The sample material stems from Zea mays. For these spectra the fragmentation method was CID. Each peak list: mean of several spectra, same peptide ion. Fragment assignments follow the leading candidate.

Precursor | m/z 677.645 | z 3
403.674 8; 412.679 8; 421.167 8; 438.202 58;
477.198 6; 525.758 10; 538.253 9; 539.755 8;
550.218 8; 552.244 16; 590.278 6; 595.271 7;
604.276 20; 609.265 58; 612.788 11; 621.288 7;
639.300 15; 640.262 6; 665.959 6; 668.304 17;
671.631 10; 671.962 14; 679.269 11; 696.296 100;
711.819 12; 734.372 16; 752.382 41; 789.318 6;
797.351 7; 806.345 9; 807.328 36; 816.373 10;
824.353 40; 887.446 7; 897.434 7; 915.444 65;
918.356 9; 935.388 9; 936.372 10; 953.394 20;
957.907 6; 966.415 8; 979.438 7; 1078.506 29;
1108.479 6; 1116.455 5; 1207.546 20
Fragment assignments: 696.30 -> y7 | 915.44 -> b8 | 438.20 -> y4 | 609.27 -> y6 | 752.38 -> b7 | 824.35 -> y8 | 807.33 -> y8-NH3 | 1078.51 -> b9 | 604.28 -> b10^2+ | 953.39 -> y9 | 1207.55 -> b10 | 668.30 -> b11^2+ | 734.37 -> b7-H2O | 552.24 -> y5 | 639.30 -> b6 | 671.96 -> prec-NH3^3+ | 711.82 -> b12^2+ | 679.27 -> y7-NH3 | 936.37 -> y9-NH3 | 671.63 -> prec-H2O^3+ | 935.39 -> y9-H2O | 806.35 -> y8-H2O | 538.25 -> b5 | 539.76 -> b9^2+ | 966.42 -> y17^2+ | 550.22 -> y10-NH3^2+ | 421.17 -> internal YEQ | 412.68 -> y8^2+ | 403.67 -> y8-H2O^2+ | 887.45 -> a8 | 595.27 -> b10-H2O^2+ | 897.43 -> b8-H2O | 797.35 -> b14^2+ | 621.29 -> b6-H2O | 640.26 -> y11^2+ | 957.91 -> y17-NH3^2+ | 477.20 -> y9^2+ | 1116.46 -> y10
Possible peptides:
- VSDVHTIYYEQSGNPQGH (prob. 0.99)
PTMs: none
Calculated monoisotopic mass: 2029.9130 Da
Matched intensity: 91%
Bonds covered: 11 of 17
Stretches of unproven order: S2-H5, P15-H18